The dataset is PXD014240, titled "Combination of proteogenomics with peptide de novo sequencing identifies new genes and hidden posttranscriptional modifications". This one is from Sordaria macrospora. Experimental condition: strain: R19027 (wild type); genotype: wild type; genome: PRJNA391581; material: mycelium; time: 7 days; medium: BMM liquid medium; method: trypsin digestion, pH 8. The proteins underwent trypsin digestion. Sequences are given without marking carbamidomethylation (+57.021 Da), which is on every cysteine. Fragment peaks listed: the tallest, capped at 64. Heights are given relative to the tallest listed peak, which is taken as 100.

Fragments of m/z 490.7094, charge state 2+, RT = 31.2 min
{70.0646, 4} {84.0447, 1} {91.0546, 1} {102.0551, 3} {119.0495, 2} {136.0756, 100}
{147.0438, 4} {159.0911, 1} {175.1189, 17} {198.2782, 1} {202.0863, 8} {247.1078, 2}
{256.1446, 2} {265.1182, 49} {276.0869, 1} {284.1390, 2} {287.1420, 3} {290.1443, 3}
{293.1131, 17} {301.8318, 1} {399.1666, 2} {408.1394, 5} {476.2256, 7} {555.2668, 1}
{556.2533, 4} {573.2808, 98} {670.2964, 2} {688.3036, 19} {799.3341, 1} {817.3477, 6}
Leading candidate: YEDPWDR
Reliability: 99%
Formula: C44H57N11O15 | Calculated mass: 979.4036 Da | Precursor mass error: +0.7 ppm | Share of listed intensity explained: 94% | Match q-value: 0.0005 | Measured neutral mass: 979.404 Da | Termini: one end was not made by the enzyme | Residues whose order the peaks leave open: none
Annotated peaks:
{70.0646, 4}[imm P] {84.0447, 1}[imm E-18] {91.0546, 1}[none] {102.0551, 3}[imm E] {119.0495, 2}[none] {136.0756, 100}[imm Y]
{147.0438, 4}[none] {159.0911, 1}[imm W] {175.1189, 17}[y1] {198.2782, 1}[none] {202.0863, 8}[none] {247.1078, 2}[none]
{256.1446, 2}[internal PW-28] {265.1182, 49}[a2] {276.0869, 1}[none] {284.1390, 2}[internal PW] {287.1420, 3}[y4^2] {290.1443, 3}[y2]
{293.1131, 17}[b2] {301.8318, 1}[none] {399.1666, 2}[internal DPW] {408.1394, 5}[b3] {476.2256, 7}[y3] {555.2668, 1}[y4-18]
{556.2533, 4}[y4-17] {573.2808, 98}[y4] {670.2964, 2}[y5-18] {688.3036, 19}[y5] {799.3341, 1}[y6-18] {817.3477, 6}[y6]